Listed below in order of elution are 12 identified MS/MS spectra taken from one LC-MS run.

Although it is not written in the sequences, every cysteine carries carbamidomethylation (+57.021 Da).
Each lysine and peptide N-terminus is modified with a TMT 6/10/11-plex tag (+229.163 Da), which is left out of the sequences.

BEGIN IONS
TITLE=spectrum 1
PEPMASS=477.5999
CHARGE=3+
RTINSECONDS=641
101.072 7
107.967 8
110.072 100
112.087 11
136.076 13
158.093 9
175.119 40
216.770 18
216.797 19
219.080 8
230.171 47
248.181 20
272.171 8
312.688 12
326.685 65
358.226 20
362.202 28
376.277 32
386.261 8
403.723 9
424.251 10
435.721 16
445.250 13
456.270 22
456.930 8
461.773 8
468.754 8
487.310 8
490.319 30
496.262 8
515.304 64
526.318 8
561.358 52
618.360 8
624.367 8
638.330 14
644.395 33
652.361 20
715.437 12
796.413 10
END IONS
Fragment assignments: 376.277 [y1] | 490.319 [y2] | 561.358 [y3] | 386.261 [b2] | 515.304 [b3] | 652.361 [b4] | 326.685 [b4(2+)] | 362.202 [b5(2+)] | 435.721 [b6(2+)] | 644.395 [y4-CH4SO] | 487.310 [a3] | 624.367 [a4] | 456.270 [precursor-CH4SO(3+)] | 219.080 [internal AM(ox)] | 110.072 [imm H] | 230.171 [cleaved tag]
Candidate: GVEHAM(ox)ANK - very strong
Mods: oxidation on M6; Elemental formula: C55[13C]8H105N15[15N]2O18S; Calculated monoisotopic mass: 1429.7753 Da; Protein match: Thrombospondin-1 (Thbs1, A0A0G2JV24); Protein positions: 634-642; Protein's organism: Rattus norvegicus; Residues whose order the peaks leave open: G1-V2

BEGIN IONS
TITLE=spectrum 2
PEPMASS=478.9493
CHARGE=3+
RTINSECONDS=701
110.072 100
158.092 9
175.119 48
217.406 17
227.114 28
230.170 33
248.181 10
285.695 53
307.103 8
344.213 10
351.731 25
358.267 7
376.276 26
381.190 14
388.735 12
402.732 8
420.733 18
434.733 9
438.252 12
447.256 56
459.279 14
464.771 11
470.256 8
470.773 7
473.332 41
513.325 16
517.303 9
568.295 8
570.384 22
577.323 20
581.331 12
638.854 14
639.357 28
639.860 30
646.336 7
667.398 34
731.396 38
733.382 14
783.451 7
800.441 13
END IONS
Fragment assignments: 175.119 [y1] | 733.382 [y6] | 351.731 [b2(2+)] | 517.303 [b5(2+)] | 581.331 [b6(2+)] | 158.092 [y1-NH3] | 230.170 [cleaved tag]
Candidate: KDTTEQVR - strong
Mods: only the fixed ones; Elemental formula: C55[13C]8H109N15[15N]2O20; Calculated monoisotopic mass: 1433.8244 Da; Residues whose order the peaks leave open: K1-D2, T3-E5

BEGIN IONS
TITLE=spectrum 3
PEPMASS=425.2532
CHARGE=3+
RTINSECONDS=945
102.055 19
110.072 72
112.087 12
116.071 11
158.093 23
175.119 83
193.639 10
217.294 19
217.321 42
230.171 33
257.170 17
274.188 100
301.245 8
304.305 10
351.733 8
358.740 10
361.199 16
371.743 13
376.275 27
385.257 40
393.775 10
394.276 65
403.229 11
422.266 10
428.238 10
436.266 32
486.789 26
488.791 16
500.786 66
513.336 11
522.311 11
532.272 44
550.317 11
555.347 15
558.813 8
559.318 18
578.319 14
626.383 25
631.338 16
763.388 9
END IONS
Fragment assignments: 175.119 [y1] | 274.188 [y2] | 403.229 [y3] | 532.272 [y4] | 631.338 [y5] | 193.639 [b1(2+)] | 371.743 [b5(2+)] | 436.266 [b6(2+)] | 500.786 [b7(2+)] | 550.317 [b8(2+)] | 158.093 [y1-NH3] | 555.347 [b3-NH3] | 626.383 [b4-NH3] | 102.055 [imm E] | 112.087 [imm R-NH3] | 230.171 [cleaved tag]
Candidate: RVSAVEEVR - very strong
Mods: only the fixed ones; Elemental formula: C51[13C]4H97N16[15N]O17; Calculated monoisotopic mass: 1272.7353 Da; Residues whose order the peaks leave open: V2-A4

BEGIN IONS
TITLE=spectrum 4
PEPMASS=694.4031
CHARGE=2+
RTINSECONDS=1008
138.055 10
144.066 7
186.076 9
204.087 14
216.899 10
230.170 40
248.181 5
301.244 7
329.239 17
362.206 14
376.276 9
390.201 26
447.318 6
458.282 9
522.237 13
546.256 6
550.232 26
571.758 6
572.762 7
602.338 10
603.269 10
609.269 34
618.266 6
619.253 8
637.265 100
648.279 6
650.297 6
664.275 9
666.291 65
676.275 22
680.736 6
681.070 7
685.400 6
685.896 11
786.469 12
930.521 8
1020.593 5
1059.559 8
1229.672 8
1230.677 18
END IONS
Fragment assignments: 376.276 [y1] | 447.318 [y2] | 786.469 [y5] | 930.521 [y7] | 1059.559 [y8] | 329.239 [b1] | 458.282 [b2] | 602.338 [b4] | 301.244 [a1] | 685.400 [precursor-H2O(2+)] | 230.170 [cleaved tag]
Candidate: VEGSPNQAK - very strong
Mods: only the fixed ones; Elemental formula: C54[13C]8H104N14[15N]2O19; Calculated monoisotopic mass: 1386.7873 Da; Protein match: Ribosome-binding protein 1 (Rrbp1, F1M853); Protein positions: 632-640; Protein's organism: Rattus norvegicus; Residues whose order the peaks leave open: G3-S4, P5-Q7

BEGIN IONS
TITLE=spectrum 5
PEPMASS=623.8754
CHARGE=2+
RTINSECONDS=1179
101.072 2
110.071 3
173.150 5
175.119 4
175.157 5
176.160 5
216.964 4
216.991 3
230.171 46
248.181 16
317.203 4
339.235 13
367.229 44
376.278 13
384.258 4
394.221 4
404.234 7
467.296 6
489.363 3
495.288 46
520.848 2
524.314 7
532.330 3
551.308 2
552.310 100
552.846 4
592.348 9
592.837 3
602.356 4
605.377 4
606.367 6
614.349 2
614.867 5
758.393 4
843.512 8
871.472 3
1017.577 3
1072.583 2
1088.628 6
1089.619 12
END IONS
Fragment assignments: 376.278 [y1] | 489.363 [y2] | 843.512 [y5] | 317.203 [b1] | 404.234 [b2] | 758.393 [b5] | 871.472 [b6] | 614.867 [precursor-H2O(2+)] | 101.072 [imm Q] | 230.171 [cleaved tag]
Candidate: SSPQEIK - strong
Mods: only the fixed ones; Elemental formula: C49[13C]8H97N11[15N]2O17; Calculated monoisotopic mass: 1245.7334 Da; Protein match: Ubiquitin conjugation factor E4 A (Ube4a, Q6P7A2); Protein positions: 358-364; Protein's organism: Rattus norvegicus; Residues whose order the peaks leave open: P3-E5

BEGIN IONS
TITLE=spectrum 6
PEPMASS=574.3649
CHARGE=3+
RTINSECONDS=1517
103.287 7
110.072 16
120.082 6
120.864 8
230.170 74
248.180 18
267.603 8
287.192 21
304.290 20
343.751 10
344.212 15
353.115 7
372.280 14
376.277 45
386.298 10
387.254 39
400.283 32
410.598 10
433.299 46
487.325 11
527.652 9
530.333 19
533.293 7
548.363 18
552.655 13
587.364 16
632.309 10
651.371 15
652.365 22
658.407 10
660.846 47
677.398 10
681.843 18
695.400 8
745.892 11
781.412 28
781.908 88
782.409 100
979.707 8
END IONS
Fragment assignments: 376.277 [y1] | 548.363 [y3] | 677.398 [y4] | 343.751 [b2(2+)] | 487.325 [b5(2+)] | 587.364 [b7(2+)] | 230.170 [cleaved tag]
Candidate: KVLSSAETAK - strong
Mods: only the fixed ones; Elemental formula: C68[13C]12H140N15[15N]3O22; Calculated monoisotopic mass: 1720.0703 Da; Protein match: Spliceosome associated factor 3, U4/U6 recycling protein (Sart3, D3ZAS8); Protein positions: 37-46; Protein's organism: Rattus norvegicus; Residues whose order the peaks leave open: K1-V2, L3-S5, T8-A9

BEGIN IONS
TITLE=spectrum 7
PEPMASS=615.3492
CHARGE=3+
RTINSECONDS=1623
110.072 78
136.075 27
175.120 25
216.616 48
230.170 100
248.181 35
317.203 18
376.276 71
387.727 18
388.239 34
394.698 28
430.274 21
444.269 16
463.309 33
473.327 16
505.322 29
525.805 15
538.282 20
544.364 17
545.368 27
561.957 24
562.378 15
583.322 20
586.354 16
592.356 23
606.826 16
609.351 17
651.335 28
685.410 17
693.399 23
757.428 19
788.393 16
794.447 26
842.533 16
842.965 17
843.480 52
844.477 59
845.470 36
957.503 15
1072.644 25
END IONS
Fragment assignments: 376.276 [y1] | 505.322 [y2] | 592.356 [y3] | 693.399 [y4] | 794.447 [y5] | 957.503 [y6] | 387.727 [b4(2+)] | 444.269 [b5(2+)] | 525.805 [b6(2+)] | 757.428 [b4-NH3] | 609.351 [precursor-H2O(3+)] | 136.075 [imm Y] | 230.170 [cleaved tag]
Candidate: RYPQIYTTSEK - very strong
Mods: only the fixed ones; Elemental formula: C78[13C]8H136N18[15N]2O24; Calculated monoisotopic mass: 1843.0245 Da; Protein match: ATPase family AAA domain-containing protein 2 (Atad2, A0A8I5ZNS1); Protein positions: 639-649; Protein's organism: Rattus norvegicus; Residues whose order the peaks leave open: R1-Q4

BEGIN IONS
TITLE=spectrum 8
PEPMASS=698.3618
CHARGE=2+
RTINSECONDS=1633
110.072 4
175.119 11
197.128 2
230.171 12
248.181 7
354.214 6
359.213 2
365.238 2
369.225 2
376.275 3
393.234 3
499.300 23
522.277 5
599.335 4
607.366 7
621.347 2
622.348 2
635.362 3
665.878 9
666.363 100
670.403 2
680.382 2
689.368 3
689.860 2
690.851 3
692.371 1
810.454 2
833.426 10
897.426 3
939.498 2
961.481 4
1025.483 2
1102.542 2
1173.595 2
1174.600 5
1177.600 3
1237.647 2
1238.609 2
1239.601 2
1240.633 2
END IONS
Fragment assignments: 175.119 [y1] | 499.300 [y5] | 393.234 [b1] | 522.277 [b2] | 635.362 [b3] | 897.426 [b5] | 1025.483 [b7] | 354.214 [y3-NH3] | 810.454 [y8-CH4SO] | 833.426 [b5-CH4SO] | 961.481 [b7-CH4SO] | 365.238 [a1] | 607.366 [a3] | 666.363 [precursor-CH4SO(2+)] | 230.171 [cleaved tag]
Candidate: YEIM(ox)DGAPVR - very strong
Mods: oxidation on M4; Elemental formula: C58[13C]4H99N14[15N]O19S; Calculated monoisotopic mass: 1394.7067 Da; Residues whose order the peaks leave open: M4-D5, G6-A7, P8-V9

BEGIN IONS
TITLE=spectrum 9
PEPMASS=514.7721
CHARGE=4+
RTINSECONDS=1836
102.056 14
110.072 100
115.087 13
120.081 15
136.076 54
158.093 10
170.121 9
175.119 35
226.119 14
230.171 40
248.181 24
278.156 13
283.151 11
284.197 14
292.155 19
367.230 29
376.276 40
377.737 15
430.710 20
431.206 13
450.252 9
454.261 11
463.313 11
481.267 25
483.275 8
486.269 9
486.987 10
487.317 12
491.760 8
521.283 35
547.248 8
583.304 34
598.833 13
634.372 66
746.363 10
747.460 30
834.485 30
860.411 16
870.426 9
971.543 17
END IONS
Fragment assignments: 175.119 [y1] | 521.283 [y4] | 634.372 [y5] | 834.485 [y7] | 971.543 [y8] | 598.833 [y10(2+)] | 367.230 [b1] | 454.261 [b2] | 583.304 [b3] | 292.155 [b3(2+)] | 746.363 [b4] | 860.411 [b5] | 430.710 [b5(2+)] | 158.093 [y1-NH3] | 283.151 [b3-H2O(2+)] | 226.119 [internal PQ] | 102.056 [imm E] | 110.072 [imm H] | 120.081 [imm F] | 136.076 [imm Y] | 230.171 [cleaved tag]
Candidate: HSEYNPQHSLLAQFR - very strong
Mods: only the fixed ones; Elemental formula: C89[13C]4H139N26[15N]O26; Calculated monoisotopic mass: 2055.0489 Da; Protein match: Mothers against decapentaplegic homolog 1 (Smad1, P97588); Protein positions: 143-157; Protein's organism: Rattus norvegicus; Residues whose order the peaks leave open: P6-Q7, S9-L10, A12-F14

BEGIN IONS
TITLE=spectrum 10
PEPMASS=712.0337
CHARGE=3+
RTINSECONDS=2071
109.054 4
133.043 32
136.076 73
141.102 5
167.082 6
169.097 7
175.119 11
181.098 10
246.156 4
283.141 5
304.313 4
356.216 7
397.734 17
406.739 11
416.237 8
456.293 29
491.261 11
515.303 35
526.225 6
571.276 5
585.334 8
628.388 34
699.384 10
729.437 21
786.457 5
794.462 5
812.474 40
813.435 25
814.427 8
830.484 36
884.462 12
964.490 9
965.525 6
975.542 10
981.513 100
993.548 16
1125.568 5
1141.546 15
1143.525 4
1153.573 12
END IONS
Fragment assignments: 175.119 [y1] | 246.156 [y2] | 456.293 [y4] | 585.334 [y5] | 699.384 [y6] | 884.462 [y8] | 981.513 [y9] | 491.261 [y9(2+)] | 1141.546 [y10] | 571.276 [y10(2+)] | 416.237 [b2] | 515.303 [b3] | 628.388 [b4] | 729.437 [b5] | 830.484 [b6] | 993.548 [b7] | 1153.573 [b8] | 964.490 [y9-NH3] | 812.474 [b6-H2O] | 975.542 [b7-H2O] | 141.102 [internal PA-CO] | 169.097 [internal PA] | 283.141 [internal PAN] | 526.225 [internal PANNE] | 133.043 [imm C(cam)] | 136.076 [imm Y]
Candidate: GEVITTYCPANNEPIAR - very strong
Mods: only the fixed ones; Elemental formula: C89[13C]4H149N24[15N]O30S; Calculated monoisotopic mass: 2133.0727 Da; Protein match: Alpha-aminoadipic semialdehyde dehydrogenase (Aldh7a1, Q64057); Protein positions: 63-79; Protein's organism: Rattus norvegicus; Residues whose order the peaks leave open: G1-E2, A10-N11, P14-I15

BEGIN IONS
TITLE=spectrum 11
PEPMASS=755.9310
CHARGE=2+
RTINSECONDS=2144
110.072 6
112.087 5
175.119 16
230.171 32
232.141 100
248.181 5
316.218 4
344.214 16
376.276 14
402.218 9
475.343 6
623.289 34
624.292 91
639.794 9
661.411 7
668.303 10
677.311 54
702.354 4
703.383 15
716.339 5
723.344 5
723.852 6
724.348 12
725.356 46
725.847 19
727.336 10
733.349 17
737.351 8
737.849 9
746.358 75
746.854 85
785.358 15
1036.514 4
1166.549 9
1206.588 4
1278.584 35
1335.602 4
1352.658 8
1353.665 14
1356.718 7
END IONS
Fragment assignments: 376.276 [y1] | 475.343 [y2] | 661.411 [y4] | 402.218 [b2] | 1036.514 [b8] | 230.171 [cleaved tag]
Candidate: GDTFTVGEVK - strong
Mods: only the fixed ones; Elemental formula: C62[13C]8H113N13[15N]2O21; Calculated monoisotopic mass: 1509.8445 Da; Protein match: DNA topoisomerase (Top3b, D4A9Z2); Protein positions: 473-482; Protein's organism: Rattus norvegicus; Residues whose order the peaks leave open: G1-D2, T3-V6, G7-E8

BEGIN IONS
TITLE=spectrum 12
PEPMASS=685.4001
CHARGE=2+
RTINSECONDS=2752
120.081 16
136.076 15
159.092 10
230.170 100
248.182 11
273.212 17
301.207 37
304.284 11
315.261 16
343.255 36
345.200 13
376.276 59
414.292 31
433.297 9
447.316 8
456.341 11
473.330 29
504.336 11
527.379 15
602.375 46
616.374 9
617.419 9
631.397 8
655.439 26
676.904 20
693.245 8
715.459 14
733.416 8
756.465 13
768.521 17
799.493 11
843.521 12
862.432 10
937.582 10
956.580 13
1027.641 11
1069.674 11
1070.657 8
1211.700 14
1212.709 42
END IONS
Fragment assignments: 376.276 [y1] | 345.200 [b1] | 733.416 [b4] | 120.081 [imm F] | 230.170 [cleaved tag]
Candidate: DLFQFNK - strong
Mods: only the fixed ones; Elemental formula: C59[13C]8H102N12[15N]2O16; Calculated monoisotopic mass: 1368.7807 Da; Residues whose order the peaks leave open: L2-Q4, F5-N6
Probably co-isolated: LAIQLPEK (2+, m/z 685.45): 414.292 [b2] | 527.379 [b3] | 602.375 [y3] | 715.459 [y4] | 768.521 [b5] | 1027.641 [y7]

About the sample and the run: The analysed material came from Rattus norvegicus. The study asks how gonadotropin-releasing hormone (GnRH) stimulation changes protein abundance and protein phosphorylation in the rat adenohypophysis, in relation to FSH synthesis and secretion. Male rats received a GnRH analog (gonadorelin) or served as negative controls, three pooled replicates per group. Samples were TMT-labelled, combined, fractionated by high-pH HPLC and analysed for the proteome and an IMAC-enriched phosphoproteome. Recorded for this sample: material: adenohypophysis; multiplexed conditions: negative control and GnRH (gonadorelin) treated. Digestion enzyme: trypsin. Instrument: Q Exactive HF, HCD.